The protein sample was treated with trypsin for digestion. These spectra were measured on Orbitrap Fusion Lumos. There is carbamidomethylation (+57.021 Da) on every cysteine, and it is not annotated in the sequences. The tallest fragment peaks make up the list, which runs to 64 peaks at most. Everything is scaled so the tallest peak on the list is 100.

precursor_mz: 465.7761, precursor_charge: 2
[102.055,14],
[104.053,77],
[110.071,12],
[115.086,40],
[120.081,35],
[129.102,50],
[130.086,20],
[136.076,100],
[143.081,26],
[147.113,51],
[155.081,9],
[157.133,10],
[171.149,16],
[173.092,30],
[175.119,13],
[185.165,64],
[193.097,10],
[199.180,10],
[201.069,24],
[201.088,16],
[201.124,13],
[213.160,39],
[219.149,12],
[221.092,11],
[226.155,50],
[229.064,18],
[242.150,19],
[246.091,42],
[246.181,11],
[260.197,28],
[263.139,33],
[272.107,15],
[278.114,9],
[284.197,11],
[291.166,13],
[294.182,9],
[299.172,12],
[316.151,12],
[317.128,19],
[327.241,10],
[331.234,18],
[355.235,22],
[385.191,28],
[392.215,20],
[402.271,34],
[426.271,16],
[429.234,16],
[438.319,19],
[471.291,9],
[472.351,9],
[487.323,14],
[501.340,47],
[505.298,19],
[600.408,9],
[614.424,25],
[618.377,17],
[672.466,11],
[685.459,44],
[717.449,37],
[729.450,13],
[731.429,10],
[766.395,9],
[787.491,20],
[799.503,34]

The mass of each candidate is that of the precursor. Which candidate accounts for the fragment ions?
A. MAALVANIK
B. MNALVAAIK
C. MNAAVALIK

MNALVAAIK, candidate B.

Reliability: 0.99
Fragment ions: 104.053 M immonium; 129.102 y1-18; 130.086 y1-17; 147.113 y1; 229.064 b2-17; 242.150 internal VAA; 246.091 b2; 260.197 y2; 284.197 internal ALV; 299.172 internal NAL; 317.128 b3; 331.234 y3; 355.235 internal ALVA; 402.271 y4; 501.340 y5; 614.424 y6; 685.459 y7; 799.503 y8